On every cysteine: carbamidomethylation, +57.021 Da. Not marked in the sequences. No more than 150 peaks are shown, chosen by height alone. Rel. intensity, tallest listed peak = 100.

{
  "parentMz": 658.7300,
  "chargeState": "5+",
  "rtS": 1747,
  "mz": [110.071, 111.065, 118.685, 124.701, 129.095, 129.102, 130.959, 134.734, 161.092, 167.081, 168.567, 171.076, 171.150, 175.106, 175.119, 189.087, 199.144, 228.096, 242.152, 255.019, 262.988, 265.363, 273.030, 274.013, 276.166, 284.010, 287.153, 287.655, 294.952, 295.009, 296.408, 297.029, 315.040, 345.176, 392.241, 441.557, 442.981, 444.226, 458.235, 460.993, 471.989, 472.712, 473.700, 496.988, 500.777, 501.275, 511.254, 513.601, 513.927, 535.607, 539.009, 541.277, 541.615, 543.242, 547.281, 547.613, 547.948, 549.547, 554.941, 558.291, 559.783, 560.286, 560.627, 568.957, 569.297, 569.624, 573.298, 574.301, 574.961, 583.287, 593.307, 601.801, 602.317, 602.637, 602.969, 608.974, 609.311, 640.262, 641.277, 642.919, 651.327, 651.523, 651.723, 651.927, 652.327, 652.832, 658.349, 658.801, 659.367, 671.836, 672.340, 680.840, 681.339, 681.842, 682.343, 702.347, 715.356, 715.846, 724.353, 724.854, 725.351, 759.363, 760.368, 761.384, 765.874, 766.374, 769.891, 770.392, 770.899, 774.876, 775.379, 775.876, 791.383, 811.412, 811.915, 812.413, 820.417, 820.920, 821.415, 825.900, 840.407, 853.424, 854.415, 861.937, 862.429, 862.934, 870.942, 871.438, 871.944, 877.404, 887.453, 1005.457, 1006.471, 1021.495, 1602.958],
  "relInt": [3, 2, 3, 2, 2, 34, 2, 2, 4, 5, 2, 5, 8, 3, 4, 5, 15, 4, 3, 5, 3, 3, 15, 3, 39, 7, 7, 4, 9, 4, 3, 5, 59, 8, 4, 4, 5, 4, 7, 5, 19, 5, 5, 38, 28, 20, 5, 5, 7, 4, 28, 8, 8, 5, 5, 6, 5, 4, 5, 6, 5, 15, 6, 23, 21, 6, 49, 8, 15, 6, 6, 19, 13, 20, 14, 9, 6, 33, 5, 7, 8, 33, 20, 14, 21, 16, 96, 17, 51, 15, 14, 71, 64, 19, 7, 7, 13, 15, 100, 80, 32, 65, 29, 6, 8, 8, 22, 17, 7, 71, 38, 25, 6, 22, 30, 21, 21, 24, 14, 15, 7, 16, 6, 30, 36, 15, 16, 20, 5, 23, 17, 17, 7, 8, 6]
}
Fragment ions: 175.119 is y1 | 276.166 is y2 | 573.298 is y5 | 287.153 is y5^2+ | 702.347 is y6 | 759.363 is y7 | 887.453 is y8 | 444.226 is y8^2+ | 500.777 is y9^2+ | 558.291 is y10^2+ | 601.801 is y11^2+ | 652.327 is y12^2+ | 680.840 is y13^2+ | 724.353 is y14^2+ | 774.876 is y15^2+ | 345.176 is b3 | 769.891 is b14^2+ | 513.601 is b14^3+ | 820.417 is b15^2+ | 547.281 is b15^3+ | 870.942 is b16^2+ | 458.235 is y4-H2O | 671.836 is y13-H2O^2+ | 715.356 is y14-H2O^2+ | 715.846 is y14-NH3^2+ | 765.874 is y15-H2O^2+ | 560.286 is b10-NH3^2+ | 761.384 is b14-NH3^2+ | 811.412 is b15-H2O^2+ | 811.915 is b15-NH3^2+ | 861.937 is b16-H2O^2+ | 862.429 is b16-NH3^2+ | 161.092 is int TS-CO | 171.076 is int TS-H2O | 189.087 is int TS | 110.071 is immonium H | 287.655 is y5^2+ M+1 | 501.275 is y9^2+ M+1 | 547.613 is b15^3+ M+1 | 547.948 is b15^3+ M+2 | 574.301 is y5 M+1 | 652.832 is y12^2+ M+1 | 672.340 is y13-H2O^2+ M+1 | 681.339 is y13^2+ M+1 | 681.842 is y13^2+ M+2 | 682.343 is y13^2+ M+3 | 724.854 is y14^2+ M+1 | 725.351 is y14^2+ M+2 | 760.368 is y7 M+1 | 766.374 is y15-H2O^2+ M+1 | 770.392 is b14^2+ M+1 | 770.899 is b14^2+ M+2 | 775.379 is y15^2+ M+1 | 775.876 is y15^2+ M+2 | 812.413 is b15-NH3^2+ M+1 | 820.920 is b15^2+ M+1 | 821.415 is b15^2+ M+2 | 862.934 is b16-NH3^2+ M+1 | 871.438 is b16^2+ M+1 | 871.944 is b16^2+ M+2
Possible sequences: {"KTDKQPITSHLSSDTTTSGTSDLKGEPAETR selected as M+1": 0.90}
Calculated mass: 3287.6117 Da; Explained intensity: 59%; Bond coverage: 16 of 30; Species: Homo sapiens; Neutral mass: 3288.614 Da (M+1 peak); Residues whose order the peaks leave open: K1-D3, K4-D14, P27-E29

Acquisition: Sampled organism(s): Homo sapiens. The protein sample was treated with trypsin for digestion. Which fragmentation method? HCD.